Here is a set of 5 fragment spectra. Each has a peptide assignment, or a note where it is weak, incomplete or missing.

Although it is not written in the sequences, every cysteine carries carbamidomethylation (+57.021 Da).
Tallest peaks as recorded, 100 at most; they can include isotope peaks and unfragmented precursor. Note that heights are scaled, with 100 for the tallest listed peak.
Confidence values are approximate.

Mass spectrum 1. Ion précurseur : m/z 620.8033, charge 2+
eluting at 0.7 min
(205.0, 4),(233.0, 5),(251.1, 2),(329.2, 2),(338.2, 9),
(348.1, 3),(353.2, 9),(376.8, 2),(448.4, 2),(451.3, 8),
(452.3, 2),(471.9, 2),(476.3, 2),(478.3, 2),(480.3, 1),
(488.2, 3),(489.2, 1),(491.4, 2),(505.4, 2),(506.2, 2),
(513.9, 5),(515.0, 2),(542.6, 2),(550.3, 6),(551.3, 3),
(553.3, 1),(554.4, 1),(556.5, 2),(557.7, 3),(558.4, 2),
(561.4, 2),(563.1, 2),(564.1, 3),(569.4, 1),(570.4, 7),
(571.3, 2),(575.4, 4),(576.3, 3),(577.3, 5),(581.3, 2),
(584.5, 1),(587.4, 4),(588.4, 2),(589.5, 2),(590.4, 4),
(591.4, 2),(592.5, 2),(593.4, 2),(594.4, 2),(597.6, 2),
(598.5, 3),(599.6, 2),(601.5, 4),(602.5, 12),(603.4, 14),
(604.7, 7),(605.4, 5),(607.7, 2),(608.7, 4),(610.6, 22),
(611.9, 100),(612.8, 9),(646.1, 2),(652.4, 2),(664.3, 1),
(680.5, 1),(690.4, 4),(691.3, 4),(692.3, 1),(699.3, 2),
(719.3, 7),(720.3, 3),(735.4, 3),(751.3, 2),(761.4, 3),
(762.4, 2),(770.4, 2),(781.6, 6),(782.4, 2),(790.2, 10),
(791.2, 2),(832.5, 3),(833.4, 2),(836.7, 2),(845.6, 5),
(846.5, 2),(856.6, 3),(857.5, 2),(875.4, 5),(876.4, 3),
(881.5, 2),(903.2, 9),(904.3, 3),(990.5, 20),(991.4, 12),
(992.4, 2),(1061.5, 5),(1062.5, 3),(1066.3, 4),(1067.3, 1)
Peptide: [+42.0106]-HADNALTFGPR, 85%; else anything else, 15%
Elemental formula: C54H81N17O17 | Bond coverage: 7 of 10 | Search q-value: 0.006 | Order not fixed by the main ion series: F8-R11
Fragment assignments:
- b2-H2O, 233.0
- a3, 338.2
- b3-H2O, 348.1
- y4, 476.3
- y5, 577.3
- prec-H2O++, 611.9
- y6, 690.4
- y7, 761.4
- y8, 875.4
- y8 13C, 876.4
- y9, 990.5
- y9 13C, 991.4
- y10, 1061.5
- y10 13C, 1062.5

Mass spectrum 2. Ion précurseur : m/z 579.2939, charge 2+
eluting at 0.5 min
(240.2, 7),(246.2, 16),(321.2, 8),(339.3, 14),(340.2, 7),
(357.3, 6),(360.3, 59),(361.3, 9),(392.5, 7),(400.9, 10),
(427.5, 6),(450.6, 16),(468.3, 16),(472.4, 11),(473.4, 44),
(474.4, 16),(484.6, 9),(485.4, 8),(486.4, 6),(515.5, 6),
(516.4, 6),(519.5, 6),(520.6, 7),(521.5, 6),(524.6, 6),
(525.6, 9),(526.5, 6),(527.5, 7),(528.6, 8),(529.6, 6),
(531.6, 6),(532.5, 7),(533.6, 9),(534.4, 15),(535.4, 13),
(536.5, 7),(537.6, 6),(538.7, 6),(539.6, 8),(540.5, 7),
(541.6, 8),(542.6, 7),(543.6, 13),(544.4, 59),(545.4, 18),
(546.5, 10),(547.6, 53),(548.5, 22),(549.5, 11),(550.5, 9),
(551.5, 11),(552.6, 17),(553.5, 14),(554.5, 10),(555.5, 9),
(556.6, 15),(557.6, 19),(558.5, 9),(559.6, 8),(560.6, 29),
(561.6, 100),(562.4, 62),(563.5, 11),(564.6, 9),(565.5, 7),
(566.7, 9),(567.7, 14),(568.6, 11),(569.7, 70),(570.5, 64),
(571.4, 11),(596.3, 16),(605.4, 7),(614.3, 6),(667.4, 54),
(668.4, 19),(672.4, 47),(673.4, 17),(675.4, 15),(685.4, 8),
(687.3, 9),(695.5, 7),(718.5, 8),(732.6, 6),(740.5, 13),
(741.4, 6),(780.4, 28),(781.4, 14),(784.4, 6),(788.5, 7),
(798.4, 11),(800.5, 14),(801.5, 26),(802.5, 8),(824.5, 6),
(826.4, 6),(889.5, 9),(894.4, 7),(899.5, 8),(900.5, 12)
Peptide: EQVQ[+0.9840]QALNAR, 85%; else EQVQQ[+0.9840]ALNAR, 10%
The doubt is over which residue is modified.
Elemental formula: C47H80N16O18 | Bond coverage: 7 of 9 | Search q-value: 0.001 | Order not fixed by the main ion series: E1-Q2, A9-R10
Fragment assignments (best match):
- b2-H2O, 240.2
- y2, 246.2
- b3-H2O, 339.3
- b3, 357.3
- y3, 360.3
- y3 13C, 361.3
- b4-H2O, 468.3
- y4, 473.4
- y4 13C, 474.4
- y5-NH3, 527.5
- y5, 544.4
- y5 13C, 545.4
- b5-H2O, 596.3
- b5, 614.3
- b6-H2O, 667.4
- y6, 672.4
- y6 13C, 673.4
- b6, 685.4
- b7-H2O, 780.4
- y7-NH3, 784.4
- b7, 798.4
- y7, 801.5
- y7 13C, 802.5
- b8-H2O, 894.4
- y8, 900.5

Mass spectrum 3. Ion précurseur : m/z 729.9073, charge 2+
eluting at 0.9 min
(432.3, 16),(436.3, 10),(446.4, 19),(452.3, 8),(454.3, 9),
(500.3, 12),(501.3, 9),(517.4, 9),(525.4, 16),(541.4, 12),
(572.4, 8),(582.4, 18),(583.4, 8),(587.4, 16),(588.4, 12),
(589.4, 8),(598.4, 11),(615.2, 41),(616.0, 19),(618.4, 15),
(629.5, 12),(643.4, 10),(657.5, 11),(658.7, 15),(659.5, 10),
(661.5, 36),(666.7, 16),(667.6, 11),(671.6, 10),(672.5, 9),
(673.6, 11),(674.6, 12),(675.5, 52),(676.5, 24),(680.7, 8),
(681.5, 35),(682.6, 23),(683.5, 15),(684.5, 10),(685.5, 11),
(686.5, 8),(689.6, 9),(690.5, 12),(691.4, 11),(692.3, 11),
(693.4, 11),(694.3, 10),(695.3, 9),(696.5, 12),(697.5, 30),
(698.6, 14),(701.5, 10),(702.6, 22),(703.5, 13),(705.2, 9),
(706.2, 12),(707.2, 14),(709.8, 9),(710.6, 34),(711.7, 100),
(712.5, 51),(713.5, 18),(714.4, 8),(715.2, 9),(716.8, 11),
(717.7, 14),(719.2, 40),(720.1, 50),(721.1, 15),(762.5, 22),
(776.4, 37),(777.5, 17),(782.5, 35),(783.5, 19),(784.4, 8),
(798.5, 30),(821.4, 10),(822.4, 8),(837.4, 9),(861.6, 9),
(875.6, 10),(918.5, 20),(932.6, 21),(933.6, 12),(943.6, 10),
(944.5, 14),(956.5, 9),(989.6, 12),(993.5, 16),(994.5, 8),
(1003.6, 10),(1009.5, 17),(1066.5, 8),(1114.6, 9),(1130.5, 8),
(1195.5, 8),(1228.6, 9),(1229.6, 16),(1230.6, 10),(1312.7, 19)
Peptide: [+42.0106]-AALTAAGVTGTASVVK, 75%; else anything else, 25%
Fragment assignments:
- y4, 432.3
- b5-H2O, 452.3
- b6, 541.4
- y13-H2O++, 572.4
- y6-NH3, 587.4
- b7, 598.4
- y7-H2O, 643.4
- y7, 661.5
- y15++, 673.6
- b8, 697.5
- b8 13C, 698.6
- y8, 762.5
- b9, 798.5
- b10-H2O, 837.4
- y9, 861.6
- y10, 918.5
- b11, 956.5
- y11, 989.6
- b13, 1114.6
- b14-H2O, 1195.5
- b15, 1312.7

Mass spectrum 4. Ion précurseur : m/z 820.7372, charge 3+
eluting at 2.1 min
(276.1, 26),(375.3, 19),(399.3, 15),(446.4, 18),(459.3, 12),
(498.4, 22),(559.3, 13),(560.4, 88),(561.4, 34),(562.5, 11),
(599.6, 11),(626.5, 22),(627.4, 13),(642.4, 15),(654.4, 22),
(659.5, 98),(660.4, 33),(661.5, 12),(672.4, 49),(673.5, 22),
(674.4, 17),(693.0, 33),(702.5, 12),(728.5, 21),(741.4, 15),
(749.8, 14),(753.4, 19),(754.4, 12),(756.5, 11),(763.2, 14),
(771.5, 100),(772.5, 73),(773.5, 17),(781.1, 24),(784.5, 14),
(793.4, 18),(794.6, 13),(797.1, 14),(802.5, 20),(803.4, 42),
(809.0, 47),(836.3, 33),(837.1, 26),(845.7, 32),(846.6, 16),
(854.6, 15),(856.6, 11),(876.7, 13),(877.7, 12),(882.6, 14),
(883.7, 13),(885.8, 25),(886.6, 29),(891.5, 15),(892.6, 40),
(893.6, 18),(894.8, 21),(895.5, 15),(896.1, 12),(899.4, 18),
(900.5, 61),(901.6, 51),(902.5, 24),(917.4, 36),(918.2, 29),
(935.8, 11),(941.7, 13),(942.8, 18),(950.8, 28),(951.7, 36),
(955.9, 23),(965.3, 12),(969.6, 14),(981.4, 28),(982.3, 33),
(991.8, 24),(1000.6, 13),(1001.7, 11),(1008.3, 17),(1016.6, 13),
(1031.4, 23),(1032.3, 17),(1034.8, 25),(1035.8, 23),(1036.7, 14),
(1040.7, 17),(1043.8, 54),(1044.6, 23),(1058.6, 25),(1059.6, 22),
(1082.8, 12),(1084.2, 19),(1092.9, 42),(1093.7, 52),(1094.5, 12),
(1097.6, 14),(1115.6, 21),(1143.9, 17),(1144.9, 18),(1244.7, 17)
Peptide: VDTGSVLVESAGETMN[-17.0265]NIVDAVTR, 20%; else VDTGSVLVESAGETMNN[-17.0265]IVDAVTR, 20%; else anything else, 60%
The doubt is over which residue is modified.
Fragment assignments (best match):
- y2, 276.1
- y3, 375.3
- y4, 446.4
- b6, 559.3
- y5, 561.4
- y5 13C, 562.5
- y6, 660.4
- y6 13C, 661.5
- b7, 672.4
- b8, 771.5
- y15++, 781.1
- y16++, 845.7
- b9, 900.5
- b19++, 950.8
- y18++, 951.7
- b20++, 1008.3
- b21++, 1043.8
- b11, 1058.6
- b22++, 1092.9
- y10-H2O or b12-H2O, 1097.6
- y10 or b12, 1115.6
- b13, 1244.7

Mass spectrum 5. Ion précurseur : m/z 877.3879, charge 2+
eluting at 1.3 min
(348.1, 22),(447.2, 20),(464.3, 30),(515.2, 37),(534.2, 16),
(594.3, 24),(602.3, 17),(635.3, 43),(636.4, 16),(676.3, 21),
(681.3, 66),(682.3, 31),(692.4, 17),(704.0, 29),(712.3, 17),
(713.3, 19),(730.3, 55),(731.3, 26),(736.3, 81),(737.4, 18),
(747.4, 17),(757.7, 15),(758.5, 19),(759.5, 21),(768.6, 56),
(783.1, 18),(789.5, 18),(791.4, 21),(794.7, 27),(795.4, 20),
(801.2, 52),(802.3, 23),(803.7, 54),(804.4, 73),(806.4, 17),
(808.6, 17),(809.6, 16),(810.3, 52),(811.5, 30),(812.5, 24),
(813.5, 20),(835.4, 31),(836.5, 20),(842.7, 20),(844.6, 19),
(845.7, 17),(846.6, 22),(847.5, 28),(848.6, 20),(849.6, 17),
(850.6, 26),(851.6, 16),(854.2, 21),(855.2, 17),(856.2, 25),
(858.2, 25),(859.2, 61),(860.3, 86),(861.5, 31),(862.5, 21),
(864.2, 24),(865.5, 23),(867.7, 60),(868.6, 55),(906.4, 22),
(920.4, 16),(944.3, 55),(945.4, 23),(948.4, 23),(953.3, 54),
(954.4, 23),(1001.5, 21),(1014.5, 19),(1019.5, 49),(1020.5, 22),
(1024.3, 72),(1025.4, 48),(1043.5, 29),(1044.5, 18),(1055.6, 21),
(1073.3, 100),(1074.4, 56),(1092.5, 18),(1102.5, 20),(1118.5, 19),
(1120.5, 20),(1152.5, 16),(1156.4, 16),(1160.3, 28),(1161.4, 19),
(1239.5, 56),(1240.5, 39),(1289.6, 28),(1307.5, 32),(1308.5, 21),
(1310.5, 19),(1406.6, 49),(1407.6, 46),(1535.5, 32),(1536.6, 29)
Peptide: SQDLASQAE[+14.0157]ESFVEAE, 90%
Elemental formula: C73H112N18O32 | Bond coverage: 11 of 15 | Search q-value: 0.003 | Order not fixed by the main ion series: S1-L4, A15-E16
Fragment assignments:
- y3, 348.1
- y4, 447.2
- b5, 515.2
- y5, 594.3
- b6, 602.3
- y6, 681.3
- y6 13C, 682.3
- b7-H2O, 712.3
- b7-NH3, 713.3
- b7, 730.3
- b7 13C, 731.3
- b8, 801.2
- b8 13C, 802.3
- y7, 810.3
- y7 13C, 811.5
- b9, 944.3
- b9 13C, 945.4
- y8, 953.3
- y8 13C, 954.4
- y9, 1024.3
- y9 13C, 1025.4
- b10, 1073.3
- b10 13C, 1074.4
- y10, 1152.5
- b11, 1160.3
- b11 13C, 1161.4
- y11, 1239.5
- y11 13C, 1240.5
- b12-H2O, 1289.6
- b12, 1307.5
- b12 13C, 1308.5
- y12, 1310.5
- b13, 1406.6
- b13 13C, 1407.6
- b14, 1535.5
- b14 13C, 1536.6

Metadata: The study profiles the proteome of Salmonella enterica serovar Typhimurium cells infected with the giant phage SPN3US. It compares them with an uninfected culture at 20 minutes post infection. Each sample's gel lane was cut into six slices that were analysed separately. Cells pelleted and boiled in SDS buffer; SDS-PAGE with six gel slices per lane; TCEP reduction, iodoacetamide alkylation, trypsin digestion; label-free HPLC-ESI-MS/MS on an LTQ Orbitrap Velos Pro. The digesting enzyme was trypsin. Which instrument? LTQ Orbitrap Velos. The fragment scans are low resolution (about ±0.5 m/z).